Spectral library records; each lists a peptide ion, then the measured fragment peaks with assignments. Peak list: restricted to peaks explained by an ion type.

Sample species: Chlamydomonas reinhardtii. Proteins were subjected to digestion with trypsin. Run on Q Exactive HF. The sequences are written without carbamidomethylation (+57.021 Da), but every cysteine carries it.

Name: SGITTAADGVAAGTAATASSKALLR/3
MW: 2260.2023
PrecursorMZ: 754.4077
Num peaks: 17
175.119 1 y1+
258.145 2 b3+
341.183 1 b4-H2O+
343.162 3 int. ADGV
359.195 3 b4+
659.369 4 y14++
694.900 10 y15++
774.485 6 y7+
845.518 12 y8+
865.983 4 y19++
946.567 29 y9+
1017.600 39 y10+
1088.634 36 y11+
1189.683 16 y12+
1246.711 100 y13+
1317.756 63 y14+
1388.767 75 y15+
Confidence: 99%